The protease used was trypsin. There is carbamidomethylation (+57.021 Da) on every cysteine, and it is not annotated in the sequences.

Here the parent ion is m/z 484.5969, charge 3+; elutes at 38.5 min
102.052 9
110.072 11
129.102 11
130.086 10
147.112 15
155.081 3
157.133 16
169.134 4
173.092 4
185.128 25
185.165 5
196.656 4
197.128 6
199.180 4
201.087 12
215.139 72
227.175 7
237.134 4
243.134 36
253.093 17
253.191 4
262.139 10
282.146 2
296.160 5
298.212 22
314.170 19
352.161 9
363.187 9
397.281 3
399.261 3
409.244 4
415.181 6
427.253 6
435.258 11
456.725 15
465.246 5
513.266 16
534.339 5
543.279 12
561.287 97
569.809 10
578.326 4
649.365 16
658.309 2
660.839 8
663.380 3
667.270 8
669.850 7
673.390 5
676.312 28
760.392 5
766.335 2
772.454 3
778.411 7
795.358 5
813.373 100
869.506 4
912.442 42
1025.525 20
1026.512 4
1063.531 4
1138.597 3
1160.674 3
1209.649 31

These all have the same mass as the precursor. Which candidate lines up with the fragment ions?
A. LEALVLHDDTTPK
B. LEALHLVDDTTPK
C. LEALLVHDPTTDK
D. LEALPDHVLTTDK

Candidate C. Matched b and y ions per candidate: 13 for A, 12 for B, 16 for C and 12 for D.

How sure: confident, 99%
Identified fragments:
mz,ion
110.072,imm. H
129.102,y1-H2O
130.086,y1-NH3
147.112,y1
157.133,int. AL-CO
173.092,y3-H2O(2+)
185.128,int. AL
199.180,int. LL-CO
201.087,int. EA
215.139,a2
227.175,int. LL
237.134,int. VH
243.134,b2
253.093,int. HD
262.139,y2
296.160,b3-H2O
298.212,int. ALL
314.170,b3
352.161,int. VHD
363.187,y3
397.281,int. ALLV
399.261,a4
409.244,b4-H2O
415.181,int. DPTT
427.253,b4
456.725,y8(2+)
465.246,int. LVHD
513.266,y9(2+)
543.279,y5-H2O
561.287,y5
569.809,y10(2+)
658.309,y6-H2O
660.839,y12-H2O(2+)
669.850,y12(2+)
676.312,y6
795.358,y7-H2O
813.373,y7
912.442,y8
1025.525,y9
1209.649,y11